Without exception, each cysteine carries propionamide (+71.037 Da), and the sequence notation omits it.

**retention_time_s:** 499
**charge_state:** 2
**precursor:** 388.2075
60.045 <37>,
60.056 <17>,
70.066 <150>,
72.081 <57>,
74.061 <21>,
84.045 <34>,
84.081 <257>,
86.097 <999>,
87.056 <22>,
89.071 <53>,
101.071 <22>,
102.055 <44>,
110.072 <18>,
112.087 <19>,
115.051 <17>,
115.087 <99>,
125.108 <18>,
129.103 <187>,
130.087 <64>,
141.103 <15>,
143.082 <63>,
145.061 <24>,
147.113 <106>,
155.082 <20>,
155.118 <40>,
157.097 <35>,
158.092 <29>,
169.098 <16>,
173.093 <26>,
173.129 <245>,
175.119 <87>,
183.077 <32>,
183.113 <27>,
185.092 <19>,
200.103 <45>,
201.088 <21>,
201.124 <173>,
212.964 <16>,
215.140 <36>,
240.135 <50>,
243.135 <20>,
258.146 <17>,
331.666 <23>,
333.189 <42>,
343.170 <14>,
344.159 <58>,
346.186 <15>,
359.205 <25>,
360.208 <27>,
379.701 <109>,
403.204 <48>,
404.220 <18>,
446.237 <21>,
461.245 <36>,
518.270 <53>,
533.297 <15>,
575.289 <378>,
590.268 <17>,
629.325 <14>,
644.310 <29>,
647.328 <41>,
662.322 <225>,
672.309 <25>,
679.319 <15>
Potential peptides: {"LSGGGAGTR": "high, 99%"}
Elemental formula: C30H54N12O12 | Calculated mass: 774.3984 Da | Intensity explained: 59% | Bonds covered: 7 of 8 | Residues whose order the peaks leave open: G7-T8
Marked peaks:
60.045,Imm-S
74.061,Imm-T
86.097,Imm-L/I
87.056,GG-CO internal
112.087,Imm-R-NH3
115.051,GG internal
145.061,SG internal
158.092,y1-NH3+
173.129,a2+
175.119,y1+
183.113,b2-H2O+
201.124,b2+
240.135,b3-H2O+
258.146,b3+
331.666,y8++
333.189,y3+
379.701,prec-NH3++
404.220,y4+
461.245,y5+
518.270,y6+
575.289,y7+
644.310,y8-H2O+
662.322,y8+

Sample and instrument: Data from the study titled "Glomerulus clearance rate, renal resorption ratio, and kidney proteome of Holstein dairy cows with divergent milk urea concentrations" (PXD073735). Organism(s): Bos taurus. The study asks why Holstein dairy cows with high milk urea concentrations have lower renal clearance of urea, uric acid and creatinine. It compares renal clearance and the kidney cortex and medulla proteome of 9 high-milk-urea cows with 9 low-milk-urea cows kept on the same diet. Conditions of this sample: strain: German Holstein; material: kidney cortex and medulla; medium: total mixed ration, 15% crude protein. Digestion was done with trypsin. Mass spectrometer used: Q Exactive HF.